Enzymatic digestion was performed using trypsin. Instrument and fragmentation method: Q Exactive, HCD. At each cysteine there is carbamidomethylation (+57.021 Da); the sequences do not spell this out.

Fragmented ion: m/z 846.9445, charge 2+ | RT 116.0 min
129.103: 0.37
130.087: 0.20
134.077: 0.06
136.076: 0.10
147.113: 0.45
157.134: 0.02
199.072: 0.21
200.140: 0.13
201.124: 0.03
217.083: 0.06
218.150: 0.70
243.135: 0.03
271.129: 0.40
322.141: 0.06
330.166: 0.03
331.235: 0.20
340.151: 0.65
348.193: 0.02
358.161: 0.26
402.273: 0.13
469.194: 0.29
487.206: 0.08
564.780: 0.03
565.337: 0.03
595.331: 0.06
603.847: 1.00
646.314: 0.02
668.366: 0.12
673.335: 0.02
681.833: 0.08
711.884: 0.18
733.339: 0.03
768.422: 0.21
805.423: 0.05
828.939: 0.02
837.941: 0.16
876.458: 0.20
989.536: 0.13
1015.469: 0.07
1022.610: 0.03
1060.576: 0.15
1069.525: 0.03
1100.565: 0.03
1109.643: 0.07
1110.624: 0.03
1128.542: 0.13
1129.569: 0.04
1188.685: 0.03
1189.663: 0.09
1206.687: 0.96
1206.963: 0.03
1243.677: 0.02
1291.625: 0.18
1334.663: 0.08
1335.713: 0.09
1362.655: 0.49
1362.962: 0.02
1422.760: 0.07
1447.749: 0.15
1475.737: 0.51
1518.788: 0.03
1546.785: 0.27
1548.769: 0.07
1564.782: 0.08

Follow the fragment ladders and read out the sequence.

The precursor is at m/z 846.9445, its charge is 2+, and its neutral mass is 1691.874 Da.

y series | from C-terminus | start H2O + H+ (19.018):
y1 147.113: +128.095 = K
y2 218.150: +71.037 = A
y3 331.235: +113.085 = L/I
y4 402.273: +71.038 = A
y5 565.337: +163.064 = Y
y? 1022.610: +457.273 = residues not identified by this step
y? 1109.643: +87.033 = S
y? 1206.687: +97.044 = P
y? 1335.713: +129.026 = E
y? 1422.760: +87.047 = S
Gap between the last y ion and the whole peptide (MH+): 270.12 = residues not identified by this step

b ladder from the N-terminus, baseline proton = 1.007:
b? 271.129: +270.122 = residues not identified by this step
b? 358.161: +87.032 = S
b? 487.206: +129.045 = E
b? 1015.469: +528.263 = residues not identified by this step
b? 1128.542: +113.073 = L/I
b? 1291.625: +163.083 = Y
b? 1362.655: +71.030 = A
b? 1475.737: +113.082 = L/I
b? 1546.785: +71.048 = A
Subtract the last b ion from the whole peptide (MH+, less water): 128.09 = K

Between the cleavages of b 1015.469 and y 1022.610, by the precursor mass: 344.19 = residues not identified by this step

These steps get as far as {270.122}SEPS{344.19}LYALAK, leaving the gaps open. L stands for leucine or isoleucine, which have the same mass.

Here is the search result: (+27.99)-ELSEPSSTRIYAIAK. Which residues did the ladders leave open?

- (+27.99)-EL: calculated 270.122, observed 270.122
- STR: calculated 344.181, observed 344.19
Calculated mass 1691.873 Da; observed 1691.874 Da.

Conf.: probable
What each peak is: 129.103 (y1-H2O), 130.087 (y1-NH3), 136.076 (imm(Y)), 147.113 (y1), 199.072 (SE-H2O internal), 200.140 (y2-H2O), 201.124 (y2-NH3), 217.083 (SE internal), 218.150 (y2), 243.135 (a2), 271.129 (b2), 330.166 (a3), 331.235 (y3), 340.151 (b3-H2O), 348.193 (IYA internal), 358.161 (b3), 402.273 (y4), 469.194 (b4-H2O), 487.206 (b4), 564.780 (b10++), 565.337 (y5), 595.331 (y11-NH3++), 603.847 (y11++), 646.314 (b11++), 668.366 (y12++), 681.833 (b12++), 711.884 (y13++), 768.422 (y14++), 837.941 (precursor-H2O++), 1015.469 (b9), 1022.610 (y9), 1100.565 (a10), 1109.643 (y10), 1128.542 (b10), 1188.685 (y11-H2O), 1189.663 (y11-NH3), 1206.687 (y11), 1291.625 (b11), 1334.663 (a12), 1335.713 (y12), 1362.655 (b12), 1422.760 (y13), 1447.749 (a13), 1475.737 (b13), 1518.788 (a14), 1546.785 (b14)